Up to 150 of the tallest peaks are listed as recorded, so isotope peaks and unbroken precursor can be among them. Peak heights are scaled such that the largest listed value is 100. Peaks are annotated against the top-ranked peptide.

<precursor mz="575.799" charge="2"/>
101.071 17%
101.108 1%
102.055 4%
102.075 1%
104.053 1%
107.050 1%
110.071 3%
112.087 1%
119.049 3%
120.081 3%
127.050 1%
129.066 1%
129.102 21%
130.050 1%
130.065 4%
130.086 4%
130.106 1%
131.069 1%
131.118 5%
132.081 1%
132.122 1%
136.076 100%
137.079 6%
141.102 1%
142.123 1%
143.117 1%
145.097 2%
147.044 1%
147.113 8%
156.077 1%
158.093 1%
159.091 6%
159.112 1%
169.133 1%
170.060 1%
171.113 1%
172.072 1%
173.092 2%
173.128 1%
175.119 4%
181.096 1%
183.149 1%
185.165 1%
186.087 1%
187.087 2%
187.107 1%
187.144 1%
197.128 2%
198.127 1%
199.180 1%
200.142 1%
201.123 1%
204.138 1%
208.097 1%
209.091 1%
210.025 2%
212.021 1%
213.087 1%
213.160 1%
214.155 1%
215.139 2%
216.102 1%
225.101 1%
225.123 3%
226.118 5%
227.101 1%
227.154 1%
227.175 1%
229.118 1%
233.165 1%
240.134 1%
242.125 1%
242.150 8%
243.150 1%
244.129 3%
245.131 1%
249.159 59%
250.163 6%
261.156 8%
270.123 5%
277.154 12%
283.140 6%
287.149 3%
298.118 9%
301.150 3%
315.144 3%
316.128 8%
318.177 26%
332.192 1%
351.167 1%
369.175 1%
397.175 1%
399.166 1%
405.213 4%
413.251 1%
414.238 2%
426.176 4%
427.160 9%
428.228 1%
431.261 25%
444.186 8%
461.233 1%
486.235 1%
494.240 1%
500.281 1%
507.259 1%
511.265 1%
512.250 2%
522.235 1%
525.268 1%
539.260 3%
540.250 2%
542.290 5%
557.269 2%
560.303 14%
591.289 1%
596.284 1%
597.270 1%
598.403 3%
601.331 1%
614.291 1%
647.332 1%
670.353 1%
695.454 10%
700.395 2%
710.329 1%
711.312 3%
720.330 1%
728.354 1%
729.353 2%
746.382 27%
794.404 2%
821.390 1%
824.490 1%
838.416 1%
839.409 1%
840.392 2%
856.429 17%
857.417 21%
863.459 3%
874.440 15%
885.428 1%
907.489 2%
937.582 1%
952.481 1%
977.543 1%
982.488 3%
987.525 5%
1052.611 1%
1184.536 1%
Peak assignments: y1 +K = 147.113; y2 +N = 261.156; y3 +G = 318.177; y4 +I = 431.261; y5 +E = 560.303; y6 +W = 746.382; y7 +Q = 874.440; y8 +L = 987.525; b2 +YL = 277.154; b3 +Q = 405.213; b4 +W = 591.289; b5 +E = 720.330; y1-H2O = 129.102; y1-NH3 = 130.086; y2-NH3 = 244.129; y3-NH3 = 301.150; y4-H2O = 413.251; y4-NH3 = 414.238; y5-H2O = 542.290; y6-NH3 = 729.353; y7-H2O = 856.429; y7-NH3 = 857.417; a2 = 249.159; internal-IG-CO = 143.117; internal-IG = 171.113; internal-GN = 172.072; internal-LQ-CO = 214.155; internal-LQ = 242.150; internal-QW-CO = 287.149; internal-WE-H2O = 298.118; internal-QW = 315.144; internal-WE = 316.128; internal-QWE-H2O = 426.176; internal-LQW = 428.228; internal-QWE = 444.186; internal-WEIG = 486.235; internal-LQWE = 557.269; imm(Q) = 101.071; imm(K) = 101.108; imm(E) = 102.055; imm(Y) = 136.076; imm(W) = 159.091; imm(Q) isotope = 102.075; imm(Y) isotope = 137.079; internal-LQ isotope = 243.150; y2-NH3 isotope = 245.131; a2 isotope = 250.163
Top candidate: YLQWEIGNK
Assignment confidence: confident
PTMs: none | Formula: C54H79N13O15 | Theoretical neutral mass: 1149.5819 Da | Cleavages seen: 8 of 8 | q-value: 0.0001 | Protein's organism: Homo sapiens | Measured neutral mass: 1149.583 Da

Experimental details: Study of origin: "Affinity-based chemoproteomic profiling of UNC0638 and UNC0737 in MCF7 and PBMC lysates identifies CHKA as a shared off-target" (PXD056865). Species sampled: Homo sapiens. Recorded for this sample: strain: MCF7; material: whole cell lysate; extract: affinity pull-down on immobilised UNC0965 (biotinylated UNC0638). The proteins had been digested by trypsin. Mass spectrometer: Q Exactive. Where isotope peaks gave a fragment's charge, it was converted to its singly charged m/z.